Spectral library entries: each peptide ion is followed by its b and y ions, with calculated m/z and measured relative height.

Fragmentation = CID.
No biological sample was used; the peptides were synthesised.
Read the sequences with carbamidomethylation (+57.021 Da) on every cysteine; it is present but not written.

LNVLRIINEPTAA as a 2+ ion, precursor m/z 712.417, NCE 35
228.134 <3.0> b2
262.140 <1.0> y3
327.203 <3.0> b3
359.193 <53.0> y4
440.287 <1.0> b4
488.235 <12.0> y5
533.324 <2.0> b9(2+)
581.851 <8.0> b10(2+)
596.388 <16.0> b5
598.854 <2.0> y11(2+)
602.278 <45.0> y6
632.375 <26.0> b11(2+)
667.893 <65.0> b12(2+)
822.556 <53.0> b7
828.446 <8.0> y8
936.599 <35.0> b8
984.547 <6.0> y9
1065.641 <100.0> b9
1097.631 <5.0> y10
1196.700 <2.0> y11
1263.742 <2.0> b11

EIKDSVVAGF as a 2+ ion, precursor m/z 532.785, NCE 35
166.086 <62.6> y1
223.108 <100.0> y2
243.134 <6.0> b2
294.145 <100.0> y3
371.229 <3.6> b3
386.216 <4.8> b7(2+)
393.213 <60.3> y4
411.721 <4.8> y8(2+)
421.735 <6.0> b8(2+)
450.245 <63.9> b9(2+)
468.263 <8.4> y9(2+)
486.256 <3.6> b4
492.282 <10.8> y5
573.288 <2.4> b5
579.314 <2.4> y6
672.356 <18.1> b6
694.341 <4.8> y7
771.425 <48.2> b7
822.436 <22.9> y8
842.462 <45.8> b8
899.483 <39.8> b9

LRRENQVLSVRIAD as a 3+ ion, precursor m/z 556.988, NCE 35
205.082 <5.3> y2
213.650 <7.0> b3(2+)
270.192 <3.5> b2
278.172 <14.0> b4(2+)
287.171 <1.8> y5(2+)
318.166 <3.5> y3
335.193 <31.6> b5(2+)
387.229 <3.5> y7(2+)
399.222 <28.1> b6(2+)
426.294 <19.3> b3
436.764 <3.5> y8(2+)
448.757 <14.0> b7(2+)
474.267 <14.0> y4
500.793 <5.3> y9(2+)
505.299 <28.1> b8(2+)
548.815 <12.3> b9(2+)
573.336 <14.0> y5
598.349 <21.1> b10(2+)
660.367 <80.7> y6
676.399 <3.5> b11(2+)
700.386 <26.3> y12(2+)
732.942 <3.5> b12(2+)
768.460 <5.3> b13(2+)
773.452 <100.0> y7
797.438 <1.8> b6
872.520 <21.1> y8
1000.579 <5.3> y9
1114.621 <10.5> y10

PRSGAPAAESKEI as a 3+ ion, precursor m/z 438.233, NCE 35
132.102 <4.0> y1
195.123 <2.0> y3(2+)
199.611 <1.0> b4(2+)
254.161 <1.0> b2
261.145 <2.0> y2
283.656 <34.0> b6(2+)
303.161 <5.0> y5(2+)
319.174 <73.0> b7(2+)
338.679 <31.0> y6(2+)
341.193 <27.0> b3
354.693 <100.0> b8(2+)
374.198 <3.0> y7(2+)
389.239 <13.0> y3
398.215 <4.0> b4
419.214 <66.0> b9(2+)
422.724 <36.0> y8(2+)
458.243 <2.0> y9(2+)
462.730 <11.0> b10(2+)
469.252 <31.0> b5
476.271 <42.0> y4
526.778 <13.0> b11(2+)
530.269 <3.0> y11(2+)
591.299 <63.0> b12(2+)
605.314 <45.0> y5
608.320 <6.0> y12(2+)
637.342 <33.0> b7
676.351 <34.0> y6
708.379 <11.0> b8
747.388 <9.0> y7

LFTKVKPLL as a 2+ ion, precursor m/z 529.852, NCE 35
245.186 <2.0> y2
261.160 <29.0> b2
285.205 <2.0> y5(2+)
342.239 <32.0> y3
349.252 <3.0> y6(2+)
359.237 <3.0> b6(2+)
362.207 <9.0> b3
399.776 <64.0> y7(2+)
407.763 <5.0> b7(2+)
464.305 <34.0> b8(2+)
470.334 <20.0> y4
473.310 <75.0> y8(2+)
490.302 <7.0> b4
569.402 <27.0> y5
589.371 <16.0> b5
697.497 <18.0> y6
717.466 <28.0> b6
798.545 <100.0> y7
814.519 <11.0> b7
927.603 <11.0> b8
945.613 <5.0> y8

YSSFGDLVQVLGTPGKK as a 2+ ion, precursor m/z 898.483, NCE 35
275.208 <2.0> y2
332.229 <3.0> y3
338.135 <2.0> b3
429.282 <91.0> y4
464.285 <2.0> y9(2+)
485.203 <6.0> b4
513.819 <2.0> y10(2+)
530.330 <22.0> y5
542.225 <4.0> b5
570.361 <10.0> y11(2+)
587.351 <82.0> y6
627.874 <3.0> y12(2+)
656.385 <20.0> y13(2+)
657.251 <22.0> b6
700.435 <95.0> y7
729.919 <35.0> y14(2+)
770.336 <12.0> b7
773.435 <79.0> y15(2+)
799.504 <66.0> y8
816.951 <26.0> y16(2+)
825.430 <7.0> b16(2+)
869.404 <35.0> b8
927.562 <100.0> y9
997.463 <17.0> b9
1026.631 <87.0> y10
1096.531 <22.0> b10
1139.715 <74.0> y11
1209.615 <24.0> b11
1254.742 <26.0> y12
1266.636 <10.0> b12
1311.763 <57.0> y13
1367.684 <21.0> b13
1458.832 <11.0> y14
1464.737 <1.0> b14
1521.758 <2.0> b15
1545.864 <8.0> y15
1632.896 <1.0> y16
1649.853 <6.0> b16